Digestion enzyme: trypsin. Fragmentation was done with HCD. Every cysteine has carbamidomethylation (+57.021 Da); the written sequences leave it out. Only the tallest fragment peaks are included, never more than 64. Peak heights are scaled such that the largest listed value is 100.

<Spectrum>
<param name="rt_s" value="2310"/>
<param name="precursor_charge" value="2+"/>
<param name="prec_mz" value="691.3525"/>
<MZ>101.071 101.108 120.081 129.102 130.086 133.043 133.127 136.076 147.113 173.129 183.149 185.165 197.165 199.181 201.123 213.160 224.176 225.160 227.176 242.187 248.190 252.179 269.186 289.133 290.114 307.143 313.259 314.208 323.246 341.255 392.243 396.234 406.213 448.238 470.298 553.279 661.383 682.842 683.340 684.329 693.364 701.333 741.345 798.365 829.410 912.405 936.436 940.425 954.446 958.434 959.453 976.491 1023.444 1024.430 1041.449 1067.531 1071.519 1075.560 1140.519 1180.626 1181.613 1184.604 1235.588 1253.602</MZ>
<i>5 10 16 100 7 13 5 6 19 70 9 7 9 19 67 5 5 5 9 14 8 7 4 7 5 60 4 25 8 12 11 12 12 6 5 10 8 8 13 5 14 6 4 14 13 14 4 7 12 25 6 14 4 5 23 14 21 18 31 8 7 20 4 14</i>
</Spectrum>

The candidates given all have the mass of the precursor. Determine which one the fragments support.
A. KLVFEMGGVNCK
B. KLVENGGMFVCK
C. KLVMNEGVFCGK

Best fit: B
Matches among the b and y ions: 9 for A, 16 for B and 7 for C.

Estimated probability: 0.99
Assigned peaks: 129.10: y1-H2O, 307.14: y2, 1140.52: y10, 1041.45: y9, 147.11: y1, 1075.56: b10, 120.08: imm(F), 798.37: y7, 242.19: b2, 1253.60: y11, 912.41: y8, 976.49: b9, 133.04: imm(C(cam)), 341.26: b3, 406.21: y3, 553.28: y4, 101.11: a1, 682.84: prec-NH3++, 323.25: b3-H2O, 130.09: y1-NH3, 289.13: y2-H2O, 224.18: b2-H2O, 290.11: y2-NH3, 1024.43: y9-NH3, 225.16: b2-NH3, 470.30: b4, 1235.59: b11, 1023.44: y9-H2O, 313.26: a3, 741.35: y6